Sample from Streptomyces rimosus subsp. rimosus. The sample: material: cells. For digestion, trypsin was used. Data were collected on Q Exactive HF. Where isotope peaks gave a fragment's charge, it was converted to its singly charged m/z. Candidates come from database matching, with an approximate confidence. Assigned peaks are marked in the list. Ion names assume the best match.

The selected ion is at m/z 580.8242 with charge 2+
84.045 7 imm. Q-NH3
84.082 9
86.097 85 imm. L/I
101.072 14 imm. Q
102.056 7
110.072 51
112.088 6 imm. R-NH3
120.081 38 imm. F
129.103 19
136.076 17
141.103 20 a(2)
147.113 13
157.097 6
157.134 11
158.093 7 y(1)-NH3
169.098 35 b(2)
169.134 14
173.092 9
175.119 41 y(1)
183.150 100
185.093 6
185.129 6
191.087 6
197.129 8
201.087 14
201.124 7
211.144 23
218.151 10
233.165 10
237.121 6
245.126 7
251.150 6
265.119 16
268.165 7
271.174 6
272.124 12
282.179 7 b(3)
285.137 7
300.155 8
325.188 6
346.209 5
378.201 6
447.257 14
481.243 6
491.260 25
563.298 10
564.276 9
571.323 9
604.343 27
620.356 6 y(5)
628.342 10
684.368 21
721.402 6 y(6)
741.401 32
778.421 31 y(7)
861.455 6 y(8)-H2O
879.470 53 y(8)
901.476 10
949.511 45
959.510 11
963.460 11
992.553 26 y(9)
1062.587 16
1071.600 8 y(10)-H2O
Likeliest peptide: APLTGTGQIFR 0.99
Elemental formula: C52H85N15O15; Calculated mass: 1159.6350 Da; Precursor error: -1.0 ppm; Matched intensity: 36%; Bonds covered: 6 of 10; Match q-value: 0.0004; Observed mass: 1159.634 Da